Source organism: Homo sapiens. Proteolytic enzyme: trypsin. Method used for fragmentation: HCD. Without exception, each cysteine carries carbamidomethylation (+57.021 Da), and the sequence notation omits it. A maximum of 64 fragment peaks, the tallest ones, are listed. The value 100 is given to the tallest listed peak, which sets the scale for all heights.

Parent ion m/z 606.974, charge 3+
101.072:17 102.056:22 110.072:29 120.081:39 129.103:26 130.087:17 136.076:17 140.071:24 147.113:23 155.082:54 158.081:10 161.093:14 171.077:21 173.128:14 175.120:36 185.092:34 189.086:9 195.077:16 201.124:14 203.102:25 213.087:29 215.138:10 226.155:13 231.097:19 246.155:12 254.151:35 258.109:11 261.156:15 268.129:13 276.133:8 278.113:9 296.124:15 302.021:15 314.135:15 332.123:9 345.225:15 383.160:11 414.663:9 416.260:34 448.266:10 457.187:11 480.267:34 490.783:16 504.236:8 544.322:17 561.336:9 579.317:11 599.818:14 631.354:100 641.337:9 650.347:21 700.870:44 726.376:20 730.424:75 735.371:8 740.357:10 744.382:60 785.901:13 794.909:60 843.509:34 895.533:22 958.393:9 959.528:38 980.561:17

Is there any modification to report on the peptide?
Yes, this peptide has dioxidation on W7.

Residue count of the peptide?
It has 16 residues.

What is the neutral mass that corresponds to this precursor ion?
1817.900 Da [(m/z − 1.00728) × 3].

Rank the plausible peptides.
* ETTSTTW[Dioxidation]HIVSQAVAR	90%

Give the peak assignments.
y1 +R = 175.120, y2 +A = 246.155, y3 +V = 345.225, y4 +A = 416.260, y5 +Q = 544.322, y6 +S = 631.354, y7 +V = 730.424, y8 +I = 843.509, y9 +H = 980.561, y9^2 = 490.783, y10^2 +W[Dioxidation] = 599.818, y11^2 +T = 650.347, y12^2 +T = 700.870, y13^2 +S = 744.382, y14^2 +T = 794.909, b2 +ET = 231.097, y11-H2O^2 = 641.337, y13-H2O^2 = 735.371, y14-H2O^2 = 785.901, b2-H2O = 213.087, b3-H2O = 314.135, b8-H2O = 958.393, a1 = 102.056, a2 = 203.102, internal-TS-CO = 161.093, internal-TS-H2O = 171.077, internal-TS = 189.086, internal-TW[Dioxidation]H = 457.187, immonium Q = 101.072, immonium H = 110.072